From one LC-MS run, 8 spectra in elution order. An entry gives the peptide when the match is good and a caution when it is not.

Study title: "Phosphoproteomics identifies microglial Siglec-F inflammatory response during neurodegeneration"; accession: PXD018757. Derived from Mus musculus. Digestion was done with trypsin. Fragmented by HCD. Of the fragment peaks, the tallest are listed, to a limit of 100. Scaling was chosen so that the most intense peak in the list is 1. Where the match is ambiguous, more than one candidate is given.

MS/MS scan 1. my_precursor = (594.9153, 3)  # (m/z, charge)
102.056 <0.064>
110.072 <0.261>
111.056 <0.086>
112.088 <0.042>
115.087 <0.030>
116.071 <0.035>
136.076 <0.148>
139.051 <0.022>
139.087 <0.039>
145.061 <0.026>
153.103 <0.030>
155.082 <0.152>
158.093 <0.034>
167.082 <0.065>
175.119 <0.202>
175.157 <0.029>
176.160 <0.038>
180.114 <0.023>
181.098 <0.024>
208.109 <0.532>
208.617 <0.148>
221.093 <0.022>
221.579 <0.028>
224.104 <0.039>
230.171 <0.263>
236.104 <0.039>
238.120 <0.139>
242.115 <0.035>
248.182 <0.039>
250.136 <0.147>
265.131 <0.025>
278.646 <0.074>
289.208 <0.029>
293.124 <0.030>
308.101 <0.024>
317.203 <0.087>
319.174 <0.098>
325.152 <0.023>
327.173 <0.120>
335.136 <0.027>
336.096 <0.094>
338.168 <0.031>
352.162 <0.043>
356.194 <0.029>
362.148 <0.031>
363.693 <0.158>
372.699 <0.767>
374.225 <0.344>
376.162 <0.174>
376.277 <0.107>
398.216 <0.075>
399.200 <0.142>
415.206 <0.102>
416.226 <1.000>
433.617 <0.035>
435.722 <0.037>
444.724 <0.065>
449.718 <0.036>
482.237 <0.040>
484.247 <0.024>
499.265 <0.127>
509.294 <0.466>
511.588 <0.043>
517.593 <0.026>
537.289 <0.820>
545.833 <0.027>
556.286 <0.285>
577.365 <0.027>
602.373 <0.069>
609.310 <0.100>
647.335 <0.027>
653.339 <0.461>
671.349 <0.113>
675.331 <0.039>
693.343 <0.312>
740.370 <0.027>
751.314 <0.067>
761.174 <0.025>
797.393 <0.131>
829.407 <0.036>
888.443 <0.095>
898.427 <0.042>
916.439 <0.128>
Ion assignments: y1 +R at 175.119, y3 +GS at 319.174, y4 +P at 416.226, y4++ at 208.617, y7 +PGT(ph) at 751.314, y7++ at 376.162, b1 +(tmt)-S at 317.203, b2 +G at 374.225, b3 +Y at 537.289, y1-NH3 at 158.093, y4-H2O at 398.216, y4-NH3 at 399.200, y5-H3PO4 at 499.265, y5-H3PO4++ at 250.136, y6-H3PO4 at 556.286, y6-H3PO4++ at 278.646, y7-H3PO4 at 653.339, y7-H3PO4++ at 327.173, y8-H3PO4 at 740.370, y9-H3PO4 at 797.393, b5-H3PO4 at 693.343, a1 at 289.208, a3 at 509.294, GS internal at 145.061, PG internal at 155.082, GY internal at 221.093, PGS-H2O internal at 224.104, PGS internal at 242.115, PGT(ph) internal at 336.096, imm. R-NH3 at 112.088, imm. Y at 136.076, tag ion at 230.171
Sequences that fit:
1. (tmt)-SGYSS(ph)PGSPGT(ph)PGSR, probability 80%
2. (tmt)-SGYS(ph)SPGSPGT(ph)PGSR, probability 15%
Measured neutral mass: 1781.724 Da

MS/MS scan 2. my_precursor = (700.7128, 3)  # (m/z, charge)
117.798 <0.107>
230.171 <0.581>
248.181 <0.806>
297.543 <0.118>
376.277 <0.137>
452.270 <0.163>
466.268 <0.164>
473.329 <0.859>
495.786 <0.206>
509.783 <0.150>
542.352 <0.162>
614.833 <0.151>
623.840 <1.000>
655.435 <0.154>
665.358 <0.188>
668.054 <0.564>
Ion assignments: y1 +K(tmt) at 376.277, y2 +P at 473.329, b3 +(tmt)-QAL at 542.352, b9++ at 623.840, b9-H2O++ at 614.833, parent-H3PO4+++ at 668.054, tag ion at 230.171
Sequences that fit:
1. (tmt)-QALTVTHHELTS(ph)PK(tmt), probability 75%
2. (tmt)-QALTVTHHELT(ph)SPK(tmt), probability 5%
Measured neutral mass: 2099.117 Da

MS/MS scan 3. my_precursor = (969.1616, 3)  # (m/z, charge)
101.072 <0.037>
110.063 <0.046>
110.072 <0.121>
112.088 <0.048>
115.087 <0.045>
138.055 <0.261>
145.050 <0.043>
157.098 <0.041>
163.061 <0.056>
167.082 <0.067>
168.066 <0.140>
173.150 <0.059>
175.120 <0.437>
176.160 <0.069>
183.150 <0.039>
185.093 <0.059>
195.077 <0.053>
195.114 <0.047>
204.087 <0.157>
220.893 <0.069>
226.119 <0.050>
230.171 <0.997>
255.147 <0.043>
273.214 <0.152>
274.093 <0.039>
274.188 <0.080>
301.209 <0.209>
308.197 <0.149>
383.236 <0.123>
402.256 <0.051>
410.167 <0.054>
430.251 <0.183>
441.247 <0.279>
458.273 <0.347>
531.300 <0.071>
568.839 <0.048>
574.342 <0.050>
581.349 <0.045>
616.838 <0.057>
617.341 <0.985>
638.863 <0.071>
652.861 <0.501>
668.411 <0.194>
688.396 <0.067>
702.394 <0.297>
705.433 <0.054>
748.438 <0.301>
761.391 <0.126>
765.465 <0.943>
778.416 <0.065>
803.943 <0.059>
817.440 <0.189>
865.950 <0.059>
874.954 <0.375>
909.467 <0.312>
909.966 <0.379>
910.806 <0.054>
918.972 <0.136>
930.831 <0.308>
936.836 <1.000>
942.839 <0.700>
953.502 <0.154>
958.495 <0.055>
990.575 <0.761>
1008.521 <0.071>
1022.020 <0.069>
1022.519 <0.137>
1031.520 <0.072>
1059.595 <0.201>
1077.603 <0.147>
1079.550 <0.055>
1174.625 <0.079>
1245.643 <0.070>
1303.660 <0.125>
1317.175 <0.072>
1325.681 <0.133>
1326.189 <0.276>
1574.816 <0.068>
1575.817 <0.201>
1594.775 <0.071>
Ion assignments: y1 +R at 175.120, y2 +V at 274.188, y4 +PS at 458.273, y6 +PL at 668.411, y7 +P at 765.465, y7++ at 383.236, y9 +PQ at 990.575, b1 +(tmt)-A at 301.209, b2 +E at 430.251, b3 +T at 531.300, b5 +TE at 761.391, b7++ +K(tmt)D at 617.341, b8++ +A at 652.861, b9++ +V at 702.394, b11++ +TE at 817.440, b12++ +D at 874.954, y4-NH3 at 441.247, y7-NH3 at 748.438, y10-H3PO4 at 1059.595, y11-H3PO4 at 1174.625, y12-H3PO4 at 1303.660, y15-H3PO4 at 1574.816, b12-H2O++ at 865.950, b13-H3PO4++ at 909.467, b15-H3PO4++ at 1022.020, a1 at 273.214, a2 at 402.256, PS-CO internal at 157.098, PS-H2O internal at 167.082, PS internal at 185.093, PP internal at 195.114, PQ internal at 226.119, PPL internal at 308.197, imm. Q at 101.072, imm. R-NH3 at 112.088, tag ion at 230.171, b13-H3PO4++ iso1 at 909.966, b15-H3PO4++ iso1 at 1022.519
Sequences that fit:
1. (tmt)-AETTEK(tmt)DAVTEDS(ph)PQPPLPSVR, probability 99%
Modifications: a TMT 6/10/11-plex tag on the N-terminus, a TMT 6/10/11-plex tag on K6 and phosphorylation on S13
Chemical formula: C116[13C]8H204N29[15N]2O46P
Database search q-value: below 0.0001
Measured neutral mass: 2904.463 Da

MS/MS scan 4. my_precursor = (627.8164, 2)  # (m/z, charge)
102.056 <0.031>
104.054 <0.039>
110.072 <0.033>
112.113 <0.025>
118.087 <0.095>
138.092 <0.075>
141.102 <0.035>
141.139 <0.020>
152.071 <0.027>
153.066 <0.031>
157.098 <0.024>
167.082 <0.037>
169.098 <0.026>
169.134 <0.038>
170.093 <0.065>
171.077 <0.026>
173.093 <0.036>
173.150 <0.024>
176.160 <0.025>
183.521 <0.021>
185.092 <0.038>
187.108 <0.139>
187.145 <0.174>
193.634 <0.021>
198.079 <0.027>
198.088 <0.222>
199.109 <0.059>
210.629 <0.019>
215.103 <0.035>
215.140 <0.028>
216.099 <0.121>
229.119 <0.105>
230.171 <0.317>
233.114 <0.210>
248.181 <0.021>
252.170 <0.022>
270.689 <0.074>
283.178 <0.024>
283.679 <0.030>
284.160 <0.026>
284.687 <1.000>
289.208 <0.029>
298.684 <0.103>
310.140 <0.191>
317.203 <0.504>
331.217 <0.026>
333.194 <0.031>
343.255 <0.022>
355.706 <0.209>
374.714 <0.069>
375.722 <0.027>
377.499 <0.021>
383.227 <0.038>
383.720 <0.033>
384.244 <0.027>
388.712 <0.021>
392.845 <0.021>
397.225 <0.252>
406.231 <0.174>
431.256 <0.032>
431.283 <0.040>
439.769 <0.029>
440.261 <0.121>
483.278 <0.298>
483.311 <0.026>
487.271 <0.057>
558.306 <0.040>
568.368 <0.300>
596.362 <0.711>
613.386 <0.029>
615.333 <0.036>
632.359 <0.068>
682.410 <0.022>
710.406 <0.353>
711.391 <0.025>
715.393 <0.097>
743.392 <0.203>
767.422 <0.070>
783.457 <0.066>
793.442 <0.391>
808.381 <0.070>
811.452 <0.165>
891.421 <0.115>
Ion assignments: y1 +V at 118.087, y2 +D at 233.114, b1 +(tmt)-S at 317.203, b5 at 808.381, y2-H2O at 215.103, y7-H3PO4 at 743.392, b3-H3PO4 at 483.278, b4-H3PO4 at 596.362, b5-H3PO4 at 710.406, b6-H3PO4 at 811.452, b6-H2O at 891.421, a1 at 289.208, tag ion at 230.171
Sequences that fit:
1. (tmt)-SPS(ph)INTIDV, probability 99%
Modifications: a TMT 6/10/11-plex tag on the N-terminus and phosphorylation on S3
Chemical formula: C48[13C]4H89N11[15N]O21P
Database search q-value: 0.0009
Measured neutral mass: 1253.618 Da

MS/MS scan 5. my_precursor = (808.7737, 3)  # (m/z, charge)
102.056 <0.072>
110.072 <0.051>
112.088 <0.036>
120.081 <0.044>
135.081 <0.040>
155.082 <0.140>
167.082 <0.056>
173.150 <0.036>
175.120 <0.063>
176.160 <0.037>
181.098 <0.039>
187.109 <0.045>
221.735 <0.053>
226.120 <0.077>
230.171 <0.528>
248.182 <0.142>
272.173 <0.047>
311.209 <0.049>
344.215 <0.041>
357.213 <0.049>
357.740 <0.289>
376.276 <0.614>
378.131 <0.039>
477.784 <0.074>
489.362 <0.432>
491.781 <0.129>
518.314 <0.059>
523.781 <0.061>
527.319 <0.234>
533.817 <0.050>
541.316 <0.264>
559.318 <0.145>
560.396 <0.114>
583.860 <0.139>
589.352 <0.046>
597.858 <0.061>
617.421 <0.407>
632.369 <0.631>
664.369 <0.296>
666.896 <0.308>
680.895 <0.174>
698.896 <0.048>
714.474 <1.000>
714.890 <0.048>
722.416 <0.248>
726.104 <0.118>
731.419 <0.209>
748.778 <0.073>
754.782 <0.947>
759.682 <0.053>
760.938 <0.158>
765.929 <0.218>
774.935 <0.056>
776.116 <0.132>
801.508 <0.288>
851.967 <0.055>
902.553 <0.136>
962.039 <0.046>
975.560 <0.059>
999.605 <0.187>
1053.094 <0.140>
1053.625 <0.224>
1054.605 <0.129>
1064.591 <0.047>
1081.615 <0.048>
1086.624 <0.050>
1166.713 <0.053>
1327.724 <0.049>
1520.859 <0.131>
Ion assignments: y1 +K(tmt) at 376.276, y2 +L at 489.362, y3 +A at 560.396, y4 +G at 617.421, y5 +P at 714.474, y5++ at 357.740, y6 +S at 801.508, y7 +T at 902.553, y8 +P at 999.605, b7++ at 523.781, y17-H3PO4++ at 975.560, b10-H3PO4 at 1327.724, b10-H3PO4++ at 664.369, parent-H3PO4+++ at 776.116, PGA internal at 226.120, imm. E at 102.056, imm. R-NH3 at 112.088, tag ion at 230.171
Sequences that fit:
1. (tmt)-M(ox)ERPSISVIS(ph)PTSPGALK(tmt), probability 90%
2. (tmt)-M(ox)ERPSIS(ph)VISPTSPGALK(tmt), probability 5%
Modifications: a TMT 6/10/11-plex tag on the N-terminus, oxidation on M1, phosphorylation on S10 and a TMT 6/10/11-plex tag on K18
Chemical formula: C97[13C]8H181N24[15N]2O34PS
Measured neutral mass: 2423.299 Da

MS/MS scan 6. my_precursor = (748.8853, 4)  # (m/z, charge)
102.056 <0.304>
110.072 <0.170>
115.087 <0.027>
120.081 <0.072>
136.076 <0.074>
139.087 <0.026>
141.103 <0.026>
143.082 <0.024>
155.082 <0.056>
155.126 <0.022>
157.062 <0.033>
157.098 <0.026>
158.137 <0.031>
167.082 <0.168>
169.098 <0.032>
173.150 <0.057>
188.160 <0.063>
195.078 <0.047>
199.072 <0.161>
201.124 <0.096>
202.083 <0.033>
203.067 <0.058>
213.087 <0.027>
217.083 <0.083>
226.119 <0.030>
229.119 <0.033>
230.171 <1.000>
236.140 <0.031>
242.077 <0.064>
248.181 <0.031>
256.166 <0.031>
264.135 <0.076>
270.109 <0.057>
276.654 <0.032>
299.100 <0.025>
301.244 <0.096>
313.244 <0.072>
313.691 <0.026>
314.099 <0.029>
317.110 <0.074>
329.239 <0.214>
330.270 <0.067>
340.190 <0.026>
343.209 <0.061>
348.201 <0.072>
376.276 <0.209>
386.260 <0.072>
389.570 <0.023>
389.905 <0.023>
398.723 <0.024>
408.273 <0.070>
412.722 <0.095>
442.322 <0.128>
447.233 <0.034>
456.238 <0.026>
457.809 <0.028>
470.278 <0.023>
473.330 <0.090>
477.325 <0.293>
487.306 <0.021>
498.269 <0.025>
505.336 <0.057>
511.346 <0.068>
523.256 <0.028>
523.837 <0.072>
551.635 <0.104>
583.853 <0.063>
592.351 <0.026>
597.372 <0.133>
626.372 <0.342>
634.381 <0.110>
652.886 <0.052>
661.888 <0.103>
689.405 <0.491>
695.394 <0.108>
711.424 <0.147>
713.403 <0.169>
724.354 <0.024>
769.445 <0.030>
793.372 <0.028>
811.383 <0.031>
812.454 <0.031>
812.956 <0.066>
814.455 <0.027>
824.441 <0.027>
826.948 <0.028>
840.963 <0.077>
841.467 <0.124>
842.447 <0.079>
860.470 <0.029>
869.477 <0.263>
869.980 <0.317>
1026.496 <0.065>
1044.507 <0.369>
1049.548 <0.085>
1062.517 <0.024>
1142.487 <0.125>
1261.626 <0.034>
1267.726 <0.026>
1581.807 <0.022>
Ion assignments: y1 +K(tmt) at 376.276, y2 +T at 477.325, y3 +D at 592.351, y4 +P at 689.405, y5++ +K(tmt) at 523.837, y6++ +F at 597.372, y7++ +E at 661.888, y8++ +V at 711.424, y10++ +SD at 812.454, y11++ +G at 840.963, y12++ +G at 869.477, b1 +(tmt)-V at 329.239, b2 +I at 442.322, b4 +S(ph)D at 724.354, b5 +S at 811.383, b8 +ESD at 1142.487, y7-H2O++ at 652.886, y12-H2O++ at 860.470, b3-H3PO4 at 511.346, b4-H3PO4 at 626.372, b5-H3PO4 at 713.403, b5-H2O at 793.372, b6-H3PO4 at 842.447, b8-H3PO4 at 1044.507, a1 at 301.244, SE-H2O internal at 199.072, DI-CO internal at 201.124, GGS internal at 202.083, DS internal at 203.067, PD internal at 213.087, SE internal at 217.083, DI internal at 229.119, GGSD internal at 317.110, FK(tmt) internal at 505.336, EFK(tmt) internal at 634.381, imm. E at 102.056, imm. F at 120.081, tag ion at 230.171, y11++ iso1 at 841.467, y12++ iso1 at 869.980
Sequences that fit:
1. (tmt)-VIS(ph)DSESDIGGSDVEFK(tmt)PDTK(tmt), probability 99%
Modifications: a TMT 6/10/11-plex tag on the N-terminus, phosphorylation on S3, a TMT 6/10/11-plex tag on K17 and a TMT 6/10/11-plex tag on K21
Chemical formula: C118[13C]12H210N26[15N]3O48P
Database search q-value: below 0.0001
Measured neutral mass: 2991.512 Da

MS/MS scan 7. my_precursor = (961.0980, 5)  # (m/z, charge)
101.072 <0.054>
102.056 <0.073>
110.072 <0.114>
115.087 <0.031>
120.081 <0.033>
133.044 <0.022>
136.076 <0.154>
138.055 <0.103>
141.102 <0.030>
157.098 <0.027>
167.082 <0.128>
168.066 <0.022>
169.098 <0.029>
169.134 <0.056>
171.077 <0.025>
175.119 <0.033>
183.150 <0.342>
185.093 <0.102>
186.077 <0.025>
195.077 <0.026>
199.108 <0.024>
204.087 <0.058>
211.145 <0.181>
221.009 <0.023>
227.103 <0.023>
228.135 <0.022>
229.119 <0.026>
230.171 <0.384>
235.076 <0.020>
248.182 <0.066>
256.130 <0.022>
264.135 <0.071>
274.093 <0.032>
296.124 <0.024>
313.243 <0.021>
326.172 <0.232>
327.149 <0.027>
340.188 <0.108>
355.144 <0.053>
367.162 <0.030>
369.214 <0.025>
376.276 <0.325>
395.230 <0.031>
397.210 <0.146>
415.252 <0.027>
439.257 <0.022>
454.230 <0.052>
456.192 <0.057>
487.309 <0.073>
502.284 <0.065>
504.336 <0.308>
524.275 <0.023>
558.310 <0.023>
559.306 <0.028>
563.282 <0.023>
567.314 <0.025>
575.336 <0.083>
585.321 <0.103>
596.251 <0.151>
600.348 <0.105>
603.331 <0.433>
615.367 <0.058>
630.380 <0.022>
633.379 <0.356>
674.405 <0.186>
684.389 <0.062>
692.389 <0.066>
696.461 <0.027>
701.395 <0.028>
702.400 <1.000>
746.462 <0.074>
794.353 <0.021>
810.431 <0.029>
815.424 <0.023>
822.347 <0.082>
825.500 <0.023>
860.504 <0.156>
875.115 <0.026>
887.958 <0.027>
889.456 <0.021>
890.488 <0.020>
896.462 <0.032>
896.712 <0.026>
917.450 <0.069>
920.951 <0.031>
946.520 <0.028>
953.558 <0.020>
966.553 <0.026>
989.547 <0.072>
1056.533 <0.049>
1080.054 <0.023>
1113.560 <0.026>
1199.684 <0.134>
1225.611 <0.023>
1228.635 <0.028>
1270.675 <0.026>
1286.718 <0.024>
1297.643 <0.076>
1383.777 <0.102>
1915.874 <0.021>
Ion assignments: y1 +K(tmt) at 376.276, y2 +Q at 504.336, y3 +E at 633.379, y4 +L at 746.462, y5 +N at 860.504, y6 +E at 989.547, y8 +PL at 1199.684, y8++ at 600.348, y9 +S at 1286.718, y10 +P at 1383.777, y10++ at 692.389, y14++ at 890.488, b2 +(tmt)-GQ at 415.252, b3 +S at 502.284, b4 +T at 603.331, b5 +V at 702.400, b8 +PPC(cam) at 1056.533, y2-NH3 at 487.309, y3-H2O at 615.367, b4-H2O at 585.321, b5-H2O at 684.389, b11-H3PO4 at 1297.643, a4 at 575.336, a5 at 674.405, AP-CO internal at 141.102, PS-CO internal at 157.098, PS-H2O internal at 167.082, AP internal at 169.098, LP-CO internal at 183.150, PS internal at 185.093, PE-CO internal at 199.108, LP internal at 211.145, PE internal at 227.103, NL internal at 228.135, ID internal at 229.119, M(ox)S internal at 235.076, APS internal at 256.130, EPV internal at 326.172, PLE internal at 340.188, PPC(cam) internal at 355.144, TVPP internal at 395.230, PIDA internal at 397.210, LPID internal at 439.257, PLEN internal at 454.230, PPC(cam)T internal at 456.192, PSPLE internal at 524.275, PLENL internal at 567.314, PVK(tmt)AA internal at 696.461, PVK(tmt)AAE internal at 825.500, imm. Q at 101.072, imm. E at 102.056, imm. C(cam) at 133.044, tag ion at 230.171
Sequences that fit:
1. (tmt)-GQSTVPPC(cam)TAS(ph)PEPVK(tmt)AAEQM(ox)STLPIDAPSPLENLEQK(tmt), probability 70%
2. (tmt)-GQSTVPPC(cam)TASPEPVK(tmt)AAEQM(ox)S(ph)TLPIDAPSPLENLEQK(tmt), probability 10%
3. (tmt)-GQSTVPPC(cam)TASPEPVK(tmt)AAEQM(ox)ST(ph)LPIDAPSPLENLEQK(tmt), probability 5%
Measured neutral mass: 4800.454 Da

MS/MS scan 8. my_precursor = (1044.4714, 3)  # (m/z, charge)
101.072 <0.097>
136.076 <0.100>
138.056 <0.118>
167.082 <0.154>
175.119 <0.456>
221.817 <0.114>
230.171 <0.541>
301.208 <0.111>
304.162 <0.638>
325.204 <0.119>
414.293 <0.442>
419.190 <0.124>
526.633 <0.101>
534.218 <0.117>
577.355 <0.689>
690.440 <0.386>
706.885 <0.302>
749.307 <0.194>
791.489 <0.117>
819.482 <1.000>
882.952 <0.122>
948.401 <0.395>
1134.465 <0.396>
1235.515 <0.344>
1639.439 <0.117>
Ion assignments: y1 +R at 175.119, y2 +E at 304.162, y3 +D at 419.190, y4 +D at 534.218, y6 +SQ at 749.307, y8 +AQ at 948.401, y10 +GE at 1134.465, y11 +T at 1235.515, b1 +(tmt)-A at 301.208, b2 +L at 414.293, b3 +Y at 577.355, b4 +L at 690.440, b5 +E at 819.482, a5 at 791.489, imm. Q at 101.072, imm. Y at 136.076, tag ion at 230.171
Sequences that fit:
1. (tmt)-ALYLEPS(ph)DGVSPTQETGEAQSQDDER, probability 50%
2. (tmt)-ALYLEPSDGVS(ph)PTQETGEAQSQDDER, probability 40%
3. (tmt)-ALYLEPSDGVSPT(ph)QETGEAQSQDDER, probability 5%
Measured neutral mass: 3130.392 Da